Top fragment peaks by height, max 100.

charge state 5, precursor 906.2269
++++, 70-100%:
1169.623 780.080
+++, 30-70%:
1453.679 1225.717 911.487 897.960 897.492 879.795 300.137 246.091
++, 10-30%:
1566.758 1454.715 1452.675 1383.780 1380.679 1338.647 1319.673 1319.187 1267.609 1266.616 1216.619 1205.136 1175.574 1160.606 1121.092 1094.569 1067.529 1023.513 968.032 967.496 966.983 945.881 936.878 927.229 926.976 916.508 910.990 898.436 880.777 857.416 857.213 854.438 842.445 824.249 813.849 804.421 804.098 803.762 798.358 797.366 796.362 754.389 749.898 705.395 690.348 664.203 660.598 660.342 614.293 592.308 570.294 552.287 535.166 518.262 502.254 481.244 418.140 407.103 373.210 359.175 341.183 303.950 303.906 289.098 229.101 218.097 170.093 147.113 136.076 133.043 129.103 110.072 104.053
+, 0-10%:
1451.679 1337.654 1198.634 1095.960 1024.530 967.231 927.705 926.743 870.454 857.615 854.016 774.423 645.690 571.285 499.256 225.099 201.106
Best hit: MDC(+57.02)QEC(+57.02)PEGYRVTYTPMAPGSYLISIKYGGPYHIGGSPFK, 90%
Modifications: carbamidomethylation on C3 and carbamidomethylation on C6; Elemental formula: C203H300N50O60S4; Calculated mass: 4526.0844 Da; Mass error: +3.0 ppm; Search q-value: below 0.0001; Source protein: Filamin-A (Flna, Q8BTM8); Position in protein: 2474-2513; Taxon: Mus musculus; Observed mass: 4526.098 Da
Interpreted peaks: 147.113 y(1); 592.308 y(6); 705.395 y(7); 842.445 y(8); 1216.619 y(12); 690.348 y(13)(2+); 754.389 y(14)(2+); 854.438 y(16)(2+); 910.990 y(17)(2+); 1121.092 y(21)(2+); 1169.623 y(22)(2+); 780.080 y(22)(3+); 1205.136 y(23)(2+); 803.762 y(23)(3+); 1319.187 y(25)(2+); 879.795 y(25)(3+); 407.103 b(3); 535.166 b(4); 664.203 b(5); 824.249 b(6); 945.881 b(15)(2+); 129.103 y(1)-18; 518.262 y(5)-17; 571.285 y(11)-18(2+); 1160.606 y(22)-18(2+); 936.878 b(15)-18(2+); 300.137 int PMA; 418.140 int C(+57.02)QE; 104.053 M immonium; 110.072 H immonium; 133.043 C(cam) immonium; 136.076 Y immonium; 804.098 y(23)(3+) 13C; 911.487 y(17)(2+) 13C
Likely also present: NMIDAGDALIYMEPEK [z=2] - 246.091 b(2); 359.175 b(3); 373.210 y(3); 502.254 y(4); 796.362 y(6); 1451.679 y(13)

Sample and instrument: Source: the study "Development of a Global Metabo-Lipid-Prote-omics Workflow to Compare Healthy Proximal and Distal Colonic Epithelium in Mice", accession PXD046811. Species sampled: Mus musculus. The sample: genotype: wild type; health: healthy. For digestion, trypsin was used. MS instrument: Q Exactive HF-X | fragmentation: HCD.